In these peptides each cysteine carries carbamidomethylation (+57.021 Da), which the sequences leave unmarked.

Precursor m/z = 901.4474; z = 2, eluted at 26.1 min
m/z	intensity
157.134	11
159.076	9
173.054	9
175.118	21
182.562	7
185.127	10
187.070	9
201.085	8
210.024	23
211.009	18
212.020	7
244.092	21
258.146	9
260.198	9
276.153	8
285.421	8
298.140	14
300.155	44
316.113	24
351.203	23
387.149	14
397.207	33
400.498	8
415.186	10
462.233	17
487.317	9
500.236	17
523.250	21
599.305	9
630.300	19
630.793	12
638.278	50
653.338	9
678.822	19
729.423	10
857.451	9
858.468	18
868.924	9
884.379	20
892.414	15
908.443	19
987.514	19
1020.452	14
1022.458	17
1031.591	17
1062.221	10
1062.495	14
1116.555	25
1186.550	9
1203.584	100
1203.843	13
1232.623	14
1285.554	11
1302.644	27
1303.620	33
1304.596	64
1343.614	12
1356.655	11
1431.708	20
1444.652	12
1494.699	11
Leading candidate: LADAEVSEEEQNNLLK (prob. 0.99)
Formula: C75H124N20O31
Precursor mass error: +3.4 ppm
Intensity explained: 35%
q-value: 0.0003
Precursor neutral mass: 1800.880 Da
Explained peaks: 157.134 is a2, 185.127 is b2, 260.198 is y2, 300.155 is b3, 316.113 is int(DAE), 387.149 is int(EEQ), 415.186 is int(DAEV), 487.317 is y4, 500.236 is b5, 599.305 is b6, 729.423 is y6, 858.468 is y7, 987.514 is y8, 1116.555 is y9, 1186.550 is y10-17, 1203.584 is y10, 1302.644 is y11, 1431.708 is y12

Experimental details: The sample was prepared from Nicotiana benthamiana. Proteolysis: trypsin. Mass spectrometer Q Exactive, fragmentation HCD.